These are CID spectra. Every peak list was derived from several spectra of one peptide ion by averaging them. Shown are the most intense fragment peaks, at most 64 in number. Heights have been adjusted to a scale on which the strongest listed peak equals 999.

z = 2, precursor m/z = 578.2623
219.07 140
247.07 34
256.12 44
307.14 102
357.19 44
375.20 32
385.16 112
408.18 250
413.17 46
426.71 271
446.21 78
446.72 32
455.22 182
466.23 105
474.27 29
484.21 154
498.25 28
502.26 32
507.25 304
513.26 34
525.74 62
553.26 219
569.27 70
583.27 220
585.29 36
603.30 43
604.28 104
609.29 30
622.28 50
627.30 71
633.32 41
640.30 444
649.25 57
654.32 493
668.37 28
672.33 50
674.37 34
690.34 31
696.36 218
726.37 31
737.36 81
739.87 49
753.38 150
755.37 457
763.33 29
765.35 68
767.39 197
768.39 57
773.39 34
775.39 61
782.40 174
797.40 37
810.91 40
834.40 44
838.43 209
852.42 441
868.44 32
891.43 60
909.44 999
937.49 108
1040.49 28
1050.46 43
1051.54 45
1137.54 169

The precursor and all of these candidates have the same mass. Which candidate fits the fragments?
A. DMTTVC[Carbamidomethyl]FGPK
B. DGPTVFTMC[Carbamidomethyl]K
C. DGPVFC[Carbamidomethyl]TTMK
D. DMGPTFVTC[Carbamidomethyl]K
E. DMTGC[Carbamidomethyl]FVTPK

Candidate D: DMGPTFVTC[Carbamidomethyl]K.

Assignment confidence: 99%
Annotation: 219.07 a2 | 247.07 b2 | 256.12 internal-GPT | 307.14 y2 | 408.18 y3 | 426.71 y7^2 | 446.21 y8-H2O^2 | 446.72 y8-H2O^2+i | 455.22 y8^2 | 507.25 y4 | 649.25 b6 | 654.32 y5 | 737.36 y6-H2O | 755.37 y6 | 834.40 y7-H2O | 852.42 y7 | 891.43 y8-H2O | 909.44 y8 | 1040.49 y9